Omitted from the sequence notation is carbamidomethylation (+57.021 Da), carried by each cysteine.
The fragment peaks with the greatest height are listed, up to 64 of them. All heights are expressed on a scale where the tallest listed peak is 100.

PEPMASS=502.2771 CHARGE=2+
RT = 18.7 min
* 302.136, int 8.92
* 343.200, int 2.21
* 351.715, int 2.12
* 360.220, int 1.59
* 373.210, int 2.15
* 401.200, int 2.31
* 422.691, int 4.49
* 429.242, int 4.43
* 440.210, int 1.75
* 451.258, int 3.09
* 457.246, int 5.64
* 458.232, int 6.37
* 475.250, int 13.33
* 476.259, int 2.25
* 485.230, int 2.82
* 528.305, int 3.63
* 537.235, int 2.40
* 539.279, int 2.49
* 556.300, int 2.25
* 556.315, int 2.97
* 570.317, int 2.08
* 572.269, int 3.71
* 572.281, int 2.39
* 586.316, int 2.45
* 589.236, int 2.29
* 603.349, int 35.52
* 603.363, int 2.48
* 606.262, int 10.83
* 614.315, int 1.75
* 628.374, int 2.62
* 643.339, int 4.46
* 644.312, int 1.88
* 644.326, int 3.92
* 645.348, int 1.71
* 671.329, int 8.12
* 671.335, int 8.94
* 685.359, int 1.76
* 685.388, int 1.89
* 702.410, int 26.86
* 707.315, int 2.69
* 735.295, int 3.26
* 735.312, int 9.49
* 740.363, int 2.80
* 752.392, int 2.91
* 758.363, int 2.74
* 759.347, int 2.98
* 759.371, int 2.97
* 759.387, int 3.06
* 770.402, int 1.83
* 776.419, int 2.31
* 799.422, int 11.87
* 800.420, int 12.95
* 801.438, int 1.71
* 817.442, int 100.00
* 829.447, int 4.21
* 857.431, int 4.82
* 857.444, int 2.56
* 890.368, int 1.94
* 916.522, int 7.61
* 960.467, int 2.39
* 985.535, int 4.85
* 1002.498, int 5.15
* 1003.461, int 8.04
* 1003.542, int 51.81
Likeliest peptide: SVDVKDNVK, almost certain
Modified residues: none
Error: +5.0 ppm
Matched intensity: 67%
Backbone bonds with an ion: 8 of 8
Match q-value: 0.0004
Measured neutral mass: 1002.540 Da
Termini: one end was not made by the enzyme
Order not shown by the fragments: none
Matched peaks: 817.44: y7; 1003.54: prec; 603.35: y5; 702.41: y6; 475.25: y4; 800.42: y7-NH3; 799.42: y7-H2O; 302.14: b3; 916.52: y8; 458.23: y4-NH3; 457.25: y4-H2O; 857.43: b8; 644.33: b6; 740.36: b7-H2O; 758.36: b7; 586.32: y5-NH3; 401.20: b4; 343.20: y3-NH3; 373.21: a4; 351.72: y6^2; 685.39: y6-NH3; 360.22: y3

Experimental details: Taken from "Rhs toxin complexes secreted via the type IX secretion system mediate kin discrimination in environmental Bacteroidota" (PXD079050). Source species: Chryseobacterium nematophagum. Sample conditions: material: culture supernatant (secreted proteins); genotype: wild type; time: overnight culture; extract: TCA precipitation. Protein digestion was performed with trypsin. Spectrometer: timsTOF HT.